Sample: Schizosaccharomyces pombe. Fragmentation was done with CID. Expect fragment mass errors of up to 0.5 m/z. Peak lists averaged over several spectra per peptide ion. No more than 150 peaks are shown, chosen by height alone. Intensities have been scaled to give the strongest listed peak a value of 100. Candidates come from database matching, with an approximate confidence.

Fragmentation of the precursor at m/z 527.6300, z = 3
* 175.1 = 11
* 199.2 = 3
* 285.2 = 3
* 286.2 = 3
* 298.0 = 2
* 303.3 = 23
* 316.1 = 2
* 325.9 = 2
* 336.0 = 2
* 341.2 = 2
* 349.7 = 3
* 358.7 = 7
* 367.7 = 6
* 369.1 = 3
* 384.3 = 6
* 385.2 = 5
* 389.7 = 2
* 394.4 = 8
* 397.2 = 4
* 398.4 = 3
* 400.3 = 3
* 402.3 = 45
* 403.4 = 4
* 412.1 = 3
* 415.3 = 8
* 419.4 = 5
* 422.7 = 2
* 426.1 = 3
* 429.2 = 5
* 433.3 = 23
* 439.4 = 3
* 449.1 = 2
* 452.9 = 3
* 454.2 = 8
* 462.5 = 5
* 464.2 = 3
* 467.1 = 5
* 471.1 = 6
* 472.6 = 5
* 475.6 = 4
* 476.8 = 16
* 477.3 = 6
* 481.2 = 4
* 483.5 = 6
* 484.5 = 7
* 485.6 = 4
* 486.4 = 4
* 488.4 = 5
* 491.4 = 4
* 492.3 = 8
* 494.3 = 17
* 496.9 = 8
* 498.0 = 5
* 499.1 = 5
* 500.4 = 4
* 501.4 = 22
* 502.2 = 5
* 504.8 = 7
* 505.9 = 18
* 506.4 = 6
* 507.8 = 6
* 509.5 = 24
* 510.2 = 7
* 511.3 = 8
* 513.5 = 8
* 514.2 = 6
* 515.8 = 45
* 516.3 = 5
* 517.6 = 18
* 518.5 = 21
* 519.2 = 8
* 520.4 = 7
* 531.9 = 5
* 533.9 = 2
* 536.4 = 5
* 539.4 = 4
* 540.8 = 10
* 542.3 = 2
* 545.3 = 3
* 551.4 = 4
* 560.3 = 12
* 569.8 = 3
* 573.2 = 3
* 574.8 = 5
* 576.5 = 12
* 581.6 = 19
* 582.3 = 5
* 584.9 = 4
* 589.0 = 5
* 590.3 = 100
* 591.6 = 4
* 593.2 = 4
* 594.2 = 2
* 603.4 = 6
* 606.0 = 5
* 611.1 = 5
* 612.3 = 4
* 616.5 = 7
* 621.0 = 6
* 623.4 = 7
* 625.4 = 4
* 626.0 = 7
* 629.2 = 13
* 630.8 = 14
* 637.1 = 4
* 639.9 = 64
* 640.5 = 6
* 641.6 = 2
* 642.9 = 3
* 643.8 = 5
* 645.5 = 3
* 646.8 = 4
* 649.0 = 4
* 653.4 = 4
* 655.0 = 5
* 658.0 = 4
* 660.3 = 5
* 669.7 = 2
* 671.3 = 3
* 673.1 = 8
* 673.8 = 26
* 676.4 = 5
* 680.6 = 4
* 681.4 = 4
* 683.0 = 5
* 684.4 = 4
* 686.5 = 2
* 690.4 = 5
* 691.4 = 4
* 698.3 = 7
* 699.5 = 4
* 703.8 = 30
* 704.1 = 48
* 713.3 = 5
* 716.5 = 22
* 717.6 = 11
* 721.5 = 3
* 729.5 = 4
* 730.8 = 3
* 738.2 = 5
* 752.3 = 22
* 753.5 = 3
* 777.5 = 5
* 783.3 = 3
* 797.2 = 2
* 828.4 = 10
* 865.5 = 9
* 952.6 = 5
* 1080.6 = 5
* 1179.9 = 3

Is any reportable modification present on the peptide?
None to report.

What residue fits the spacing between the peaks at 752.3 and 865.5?
Delta = 113.2; match: leucine or isoleucine (L/I) (residue mass 113.1).

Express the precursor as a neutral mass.
Subtract 1.00728 from the m/z and multiply the result by 3: 1579.868 Da.

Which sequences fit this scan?
HVSLVSEISQVVQR
Reliability: 0.99
Other candidates: none close

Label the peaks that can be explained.
y1 (175.1) | y2 (303.3) | y3 (402.3) | y3 13C (403.4) | b8(2+) (433.3) | b9(2+) (476.8) | y4 (501.4) | y4 13C (502.2) | b5-H2O (518.5) | b5 (536.4) | b10(2+) (540.8) | b11-H2O(2+) (581.6) | b11(2+) (590.3) | b6 (623.4) | y5 or y11(2+) (629.2) | b12-H2O(2+) (630.8) | b12(2+) (639.9) | b13(2+) (704.1) | y6 (716.5) | y6 13C (717.6) | b7 (752.3) | b8 (865.5) | b9 (952.6) | b10 (1080.6)

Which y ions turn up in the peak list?
y1, y2, y3, y4 and y6.

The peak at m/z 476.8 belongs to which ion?
At m/z 476.8 the ion is b9(2+), which denotes the first 9 residues (HVSLVSEIS), charge 2+.

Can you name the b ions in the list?
b5, b6, b7, b8, b9, b10, b11, b12 and b13.

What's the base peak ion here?
Assignment for m/z 590.3: b11(2+), i.e. the first 11 residues (HVSLVSEISQV), charge 2+.